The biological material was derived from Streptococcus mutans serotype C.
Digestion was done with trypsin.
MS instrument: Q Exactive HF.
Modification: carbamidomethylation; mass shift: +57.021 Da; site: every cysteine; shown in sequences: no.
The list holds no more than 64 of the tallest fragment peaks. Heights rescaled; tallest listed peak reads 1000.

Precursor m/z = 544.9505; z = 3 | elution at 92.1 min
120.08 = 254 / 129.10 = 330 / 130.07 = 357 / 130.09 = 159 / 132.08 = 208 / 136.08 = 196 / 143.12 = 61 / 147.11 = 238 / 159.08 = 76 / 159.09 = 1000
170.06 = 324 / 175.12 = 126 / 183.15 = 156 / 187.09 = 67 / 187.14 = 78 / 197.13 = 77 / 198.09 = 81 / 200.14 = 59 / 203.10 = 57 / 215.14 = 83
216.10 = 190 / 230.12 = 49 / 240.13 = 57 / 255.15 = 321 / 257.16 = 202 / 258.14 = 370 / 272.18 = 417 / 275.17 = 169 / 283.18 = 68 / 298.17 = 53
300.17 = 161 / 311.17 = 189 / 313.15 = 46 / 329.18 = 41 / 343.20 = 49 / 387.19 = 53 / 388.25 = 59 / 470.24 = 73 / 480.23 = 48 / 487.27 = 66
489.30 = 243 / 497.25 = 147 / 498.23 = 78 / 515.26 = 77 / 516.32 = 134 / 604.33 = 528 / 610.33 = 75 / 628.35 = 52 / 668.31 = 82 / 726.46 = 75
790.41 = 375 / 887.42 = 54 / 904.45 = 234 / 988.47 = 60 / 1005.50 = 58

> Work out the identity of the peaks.
159.09 [immonium W]; 604.33 [y5]; 272.18 [a2]; 790.41 [y6]; 258.14 [y2-NH3]; 129.10 [y1-H2O]; 489.30 [y4]; 147.11 [y1]; 904.45 [y7]; 257.16 [y2-H2O]; 216.10 [internal-TN]; 311.17 [internal-LTN-H2O]; 275.17 [y2]; 300.17 [b2]; 130.09 [y1-NH3]; 497.25 [b5-H2O]; 215.14 [internal-TL]; 198.09 [internal-TN-H2O]; 187.14 [internal-TL-CO]; 197.13 [internal-TL-H2O]; 515.26 [b5]; 159.08 [internal-GT]; 487.27 [a5]; 988.47 [y8-NH3]; 388.25 [y3]; 1005.50 [y8]; 887.42 [y7-NH3]; 387.19 [y6-NH3²⁺]; 628.35 [b6]; 343.20 [internal-TIQ]; 329.18 [internal-LTN]

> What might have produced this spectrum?
WLGGTLTNWDTIQK 99%

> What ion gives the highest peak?
The peak at m/z 159.09 is assigned to immonium W, which represents the immonium ion of tryptophan.

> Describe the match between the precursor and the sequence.
Theoretical m/z 544.9509; mass error -0.7 ppm.

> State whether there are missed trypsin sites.
Zero.